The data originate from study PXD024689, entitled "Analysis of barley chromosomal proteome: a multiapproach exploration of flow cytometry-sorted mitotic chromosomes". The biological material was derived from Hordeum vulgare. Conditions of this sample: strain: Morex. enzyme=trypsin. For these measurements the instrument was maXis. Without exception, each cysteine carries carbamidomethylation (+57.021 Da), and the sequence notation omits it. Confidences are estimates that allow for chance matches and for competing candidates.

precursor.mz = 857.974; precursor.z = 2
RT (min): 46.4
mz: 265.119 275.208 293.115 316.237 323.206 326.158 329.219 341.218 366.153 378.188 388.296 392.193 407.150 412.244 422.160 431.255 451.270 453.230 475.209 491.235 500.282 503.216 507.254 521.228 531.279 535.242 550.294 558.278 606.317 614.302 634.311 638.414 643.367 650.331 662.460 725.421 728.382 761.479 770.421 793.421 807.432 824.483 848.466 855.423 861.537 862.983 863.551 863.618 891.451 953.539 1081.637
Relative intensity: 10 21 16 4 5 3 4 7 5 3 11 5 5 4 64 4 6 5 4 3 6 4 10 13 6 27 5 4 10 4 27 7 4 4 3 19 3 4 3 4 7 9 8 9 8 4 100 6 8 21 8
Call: YEEIVKEVSSYLKK (confident)
Chemical formula: C79H127N17O25
Matched intensity: 46%
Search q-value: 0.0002
Order taken from the database: Y1-E2, S9-Y11
Annotation: 275.21 is y2, 388.30 is y3, 725.42 is y6, 824.48 is y7, 953.54 is y8, 1081.64 is y9, 293.12 is b2, 422.16 is b3, 535.24 is b4, 634.31 is b5, 891.45 is b7, 265.12 is a2, 606.32 is a5